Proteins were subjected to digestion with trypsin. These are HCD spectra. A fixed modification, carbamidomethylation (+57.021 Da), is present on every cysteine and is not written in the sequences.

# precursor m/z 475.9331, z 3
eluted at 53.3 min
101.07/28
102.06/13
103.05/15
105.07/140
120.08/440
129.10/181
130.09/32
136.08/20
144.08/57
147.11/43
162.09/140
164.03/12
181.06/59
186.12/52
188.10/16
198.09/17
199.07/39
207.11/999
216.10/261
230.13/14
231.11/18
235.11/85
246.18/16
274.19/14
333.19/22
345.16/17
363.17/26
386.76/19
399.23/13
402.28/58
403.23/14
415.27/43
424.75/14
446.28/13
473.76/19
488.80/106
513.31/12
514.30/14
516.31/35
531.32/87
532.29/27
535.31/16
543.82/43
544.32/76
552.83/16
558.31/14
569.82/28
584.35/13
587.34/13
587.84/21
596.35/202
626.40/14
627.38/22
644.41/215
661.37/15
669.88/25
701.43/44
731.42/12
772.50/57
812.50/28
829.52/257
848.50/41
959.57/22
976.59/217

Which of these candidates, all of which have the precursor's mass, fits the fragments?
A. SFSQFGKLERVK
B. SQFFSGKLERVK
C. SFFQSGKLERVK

A; SFSQFGKLERVK. b and y ion matches: 15 for A, 12 for B and 12 for C.

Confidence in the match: confident
Fragment matches: 147.11 = y_1 | 246.18 = y_2 | 402.28 = y_3 | 531.32 = y_4 | 644.41 = y_5 | 772.50 = y_6 | 386.76 = y_6++ | 829.52 = y_7 | 415.27 = y_7++ | 976.59 = y_8 | 488.80 = y_8++ | 552.83 = y_9++ | 596.35 = y_10++ | 669.88 = y_11++ | 235.11 = b_2 | 129.10 = y_1-H2O | 130.09 = y_1-NH3 | 513.31 = y_4-H2O | 514.30 = y_4-NH3 | 626.40 = y_5-H2O | 627.38 = y_5-NH3 | 812.50 = y_7-NH3 | 959.57 = y_8-NH3 | 543.82 = y_9-H2O++ | 544.32 = y_9-NH3++ | 587.34 = y_10-H2O++ | 587.84 = y_10-NH3++ | 661.37 = y_11-NH3++ | 207.11 = a_2 | 186.12 = GK internal | 188.10 = SQ-CO internal | 198.09 = SQ-H2O internal | 216.10 = SQ internal | 333.19 = FGK internal | 345.16 = FSQ-H2O internal | 363.17 = FSQ internal | 399.23 = LER internal | 446.28 = FGKL internal | 101.07 = imm Q | 102.06 = imm E | 120.08 = imm F